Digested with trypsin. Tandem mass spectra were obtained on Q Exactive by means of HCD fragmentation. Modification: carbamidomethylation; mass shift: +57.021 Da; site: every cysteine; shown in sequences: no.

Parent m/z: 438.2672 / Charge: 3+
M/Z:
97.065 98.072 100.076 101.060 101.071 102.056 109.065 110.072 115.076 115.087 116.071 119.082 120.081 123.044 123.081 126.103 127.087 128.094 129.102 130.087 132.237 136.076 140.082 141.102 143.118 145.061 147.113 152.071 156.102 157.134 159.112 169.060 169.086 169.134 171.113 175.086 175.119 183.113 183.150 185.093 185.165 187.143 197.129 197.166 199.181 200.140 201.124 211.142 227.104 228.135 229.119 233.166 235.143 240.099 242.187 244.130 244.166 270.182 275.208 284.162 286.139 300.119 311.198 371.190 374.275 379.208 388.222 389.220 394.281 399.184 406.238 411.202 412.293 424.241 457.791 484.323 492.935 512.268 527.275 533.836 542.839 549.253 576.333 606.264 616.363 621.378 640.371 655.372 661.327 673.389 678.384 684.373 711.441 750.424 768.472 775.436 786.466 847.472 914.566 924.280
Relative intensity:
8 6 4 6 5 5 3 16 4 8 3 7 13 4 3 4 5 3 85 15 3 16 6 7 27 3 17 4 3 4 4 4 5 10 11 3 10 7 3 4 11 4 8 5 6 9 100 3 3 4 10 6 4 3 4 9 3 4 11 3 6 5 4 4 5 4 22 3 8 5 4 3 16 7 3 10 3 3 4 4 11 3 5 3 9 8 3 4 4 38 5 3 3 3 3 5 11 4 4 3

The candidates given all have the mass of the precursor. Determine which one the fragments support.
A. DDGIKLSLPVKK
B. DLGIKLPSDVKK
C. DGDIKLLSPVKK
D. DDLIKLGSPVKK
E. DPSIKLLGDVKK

Which one? B, DLGIKLPSDVKK. For the b and y ions, the match counts are 3 for A, 11 for B, 3 for C, 3 for D and 4 for E.

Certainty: almost certain, 99%
Explained peaks: 201.124: a2; 129.102: y1-H2O; 673.389: y6; 147.113: y1; 412.293: int LGIK; 130.087: y1-NH3; 786.466: y7; 275.208: y2; 542.839: y10^2; 229.119: b2; 286.139: b3; 576.333: y5; 374.275: y3; 300.119: int PSD; 399.184: int PSDV; 914.566: y8; 533.836: y10-H2O^2; 655.372: y6-H2O; 457.791: y8^2; 768.472: y7-H2O